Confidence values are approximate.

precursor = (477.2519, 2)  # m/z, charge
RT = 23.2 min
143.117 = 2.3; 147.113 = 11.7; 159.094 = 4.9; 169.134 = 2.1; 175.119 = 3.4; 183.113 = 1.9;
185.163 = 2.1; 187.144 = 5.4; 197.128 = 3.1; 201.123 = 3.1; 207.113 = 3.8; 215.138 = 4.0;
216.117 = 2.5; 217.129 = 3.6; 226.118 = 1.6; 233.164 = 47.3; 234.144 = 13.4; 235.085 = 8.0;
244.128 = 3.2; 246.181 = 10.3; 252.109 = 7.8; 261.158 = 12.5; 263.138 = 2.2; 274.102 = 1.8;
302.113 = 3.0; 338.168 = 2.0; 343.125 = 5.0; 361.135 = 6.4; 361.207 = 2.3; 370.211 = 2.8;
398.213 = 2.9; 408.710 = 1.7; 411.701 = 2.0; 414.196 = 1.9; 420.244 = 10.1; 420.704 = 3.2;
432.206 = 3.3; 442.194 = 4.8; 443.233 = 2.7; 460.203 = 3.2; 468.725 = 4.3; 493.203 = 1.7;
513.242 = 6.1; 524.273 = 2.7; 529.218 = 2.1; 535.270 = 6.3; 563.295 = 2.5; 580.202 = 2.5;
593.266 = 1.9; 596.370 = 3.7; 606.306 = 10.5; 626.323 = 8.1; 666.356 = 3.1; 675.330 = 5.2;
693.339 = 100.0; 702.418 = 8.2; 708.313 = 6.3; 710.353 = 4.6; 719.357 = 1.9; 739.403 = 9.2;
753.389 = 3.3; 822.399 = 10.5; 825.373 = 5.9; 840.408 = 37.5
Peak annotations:
ion	m/z
y1	147.113
y2	234.144
y4	420.244
y5	535.270
y6	606.306
y7	693.339
y8	840.408
y8 2+	420.704
b2	261.158
y7-H2O	675.330
y7-H2O 2+	338.168
y8-H2O	822.399
y8-H2O 2+	411.701
a2	233.164
internal-SAD	274.102
internal-SADS	361.135
Candidates, best first: {"LFSADSVSK": "99%"}
Molecular formula: C42H68N10O15
Theoretical neutral mass: 952.4866 Da
Mass error: +2.8 ppm
Backbone bonds with an ion: 7 of 8
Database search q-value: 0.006
Observed mass: 952.489 Da

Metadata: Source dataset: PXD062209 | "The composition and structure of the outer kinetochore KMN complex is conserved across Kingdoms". Species of origin: Arabidopsis thaliana. Cleavage enzyme: trypsin. Tandem mass spectra were obtained on Q Exactive.